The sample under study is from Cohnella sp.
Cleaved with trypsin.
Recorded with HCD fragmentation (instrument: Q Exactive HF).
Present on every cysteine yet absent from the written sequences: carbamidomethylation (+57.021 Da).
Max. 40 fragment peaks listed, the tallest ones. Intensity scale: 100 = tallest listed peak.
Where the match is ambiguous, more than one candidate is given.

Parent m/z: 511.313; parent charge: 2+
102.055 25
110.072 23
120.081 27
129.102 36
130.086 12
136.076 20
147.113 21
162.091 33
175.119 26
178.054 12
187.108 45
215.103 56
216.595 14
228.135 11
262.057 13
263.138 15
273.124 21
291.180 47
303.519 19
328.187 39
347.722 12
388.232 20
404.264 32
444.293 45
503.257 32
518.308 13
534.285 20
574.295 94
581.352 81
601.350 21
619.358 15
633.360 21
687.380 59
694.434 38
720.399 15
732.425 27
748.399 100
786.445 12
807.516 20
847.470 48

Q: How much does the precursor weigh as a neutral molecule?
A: Subtract 1.00728 from the m/z and multiply the result by 2: 1020.611 Da.

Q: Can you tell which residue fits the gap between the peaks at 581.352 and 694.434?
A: Gap 113.082: leucine or isoleucine (L/I), residue mass 113.084.

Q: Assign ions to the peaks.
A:
  175.119 y1 +R
  444.293 y4 +GLV
  581.352 y5 +H
  291.180 y5^2
  694.434 y6 +I
  347.722 y6^2
  807.516 y7 +L
  404.264 y7^2
  215.103 b2 +DV
  328.187 b3 +L
  187.108 a2
  110.072 imm(H)

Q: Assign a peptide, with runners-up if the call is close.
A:
  DVLIHGLVR, probability 0.99

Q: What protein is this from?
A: Valine--tRNA ligase (valS, A0A3D9KME0, Cohnella phaseoli), residues 610 to 618; the same sequence is also encoded elsewhere (other genes: 1).

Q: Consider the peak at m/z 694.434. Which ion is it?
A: m/z: 694.434 | Ion: y6 | Description: the last 6 residues (IHGLVR), charge 1+

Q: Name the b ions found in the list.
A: b2 and b3.